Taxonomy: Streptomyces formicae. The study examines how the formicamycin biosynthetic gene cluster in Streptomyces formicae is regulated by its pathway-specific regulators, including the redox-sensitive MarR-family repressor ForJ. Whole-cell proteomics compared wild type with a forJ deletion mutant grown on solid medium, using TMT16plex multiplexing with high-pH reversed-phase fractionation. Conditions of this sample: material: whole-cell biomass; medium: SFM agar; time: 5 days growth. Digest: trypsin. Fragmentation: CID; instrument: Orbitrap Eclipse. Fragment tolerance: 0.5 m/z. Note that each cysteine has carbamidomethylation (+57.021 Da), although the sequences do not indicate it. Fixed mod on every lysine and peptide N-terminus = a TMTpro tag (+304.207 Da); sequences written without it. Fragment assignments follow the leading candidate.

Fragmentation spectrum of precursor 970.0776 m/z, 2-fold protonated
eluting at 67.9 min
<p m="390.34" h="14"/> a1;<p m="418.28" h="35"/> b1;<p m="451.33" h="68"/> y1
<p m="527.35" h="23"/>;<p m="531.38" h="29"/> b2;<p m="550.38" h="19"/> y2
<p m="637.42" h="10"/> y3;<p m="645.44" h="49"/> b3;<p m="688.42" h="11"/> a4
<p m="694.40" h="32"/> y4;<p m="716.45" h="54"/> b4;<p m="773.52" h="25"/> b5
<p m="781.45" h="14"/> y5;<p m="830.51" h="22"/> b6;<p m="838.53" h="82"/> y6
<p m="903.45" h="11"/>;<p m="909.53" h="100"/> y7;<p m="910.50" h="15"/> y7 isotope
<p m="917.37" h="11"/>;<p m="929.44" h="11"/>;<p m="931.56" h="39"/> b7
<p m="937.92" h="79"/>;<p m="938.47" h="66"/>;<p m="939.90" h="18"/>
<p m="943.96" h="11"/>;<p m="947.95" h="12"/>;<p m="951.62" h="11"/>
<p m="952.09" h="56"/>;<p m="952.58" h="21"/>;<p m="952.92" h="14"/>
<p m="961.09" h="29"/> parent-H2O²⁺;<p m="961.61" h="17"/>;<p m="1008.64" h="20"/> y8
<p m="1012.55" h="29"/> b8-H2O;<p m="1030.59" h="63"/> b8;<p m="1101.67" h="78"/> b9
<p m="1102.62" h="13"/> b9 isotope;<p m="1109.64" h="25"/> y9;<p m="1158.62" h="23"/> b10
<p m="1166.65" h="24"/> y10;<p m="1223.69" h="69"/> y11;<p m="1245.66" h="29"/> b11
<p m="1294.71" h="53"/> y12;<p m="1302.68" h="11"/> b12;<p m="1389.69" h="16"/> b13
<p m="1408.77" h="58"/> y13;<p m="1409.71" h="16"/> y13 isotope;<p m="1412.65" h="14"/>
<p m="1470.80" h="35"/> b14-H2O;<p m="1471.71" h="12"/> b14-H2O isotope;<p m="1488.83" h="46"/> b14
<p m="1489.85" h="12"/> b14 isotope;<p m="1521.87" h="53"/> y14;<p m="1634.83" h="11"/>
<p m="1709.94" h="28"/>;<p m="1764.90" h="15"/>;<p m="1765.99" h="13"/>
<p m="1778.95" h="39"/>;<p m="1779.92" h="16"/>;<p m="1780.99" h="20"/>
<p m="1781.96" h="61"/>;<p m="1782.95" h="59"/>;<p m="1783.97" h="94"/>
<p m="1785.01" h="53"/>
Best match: LLNAGGTVAGSGSVK
Posterior probability: 99%
Alternative assignments: none close
Elemental formula: C72[13C]14H149N19[15N]4O26; Theoretical neutral mass: 1938.1395 Da; Mass error: +0.6 ppm; Bonds covered: 14 of 14; Organism: Streptomyces formicae; Measured neutral mass: 1938.141 Da; Termini: one end was not made by the enzyme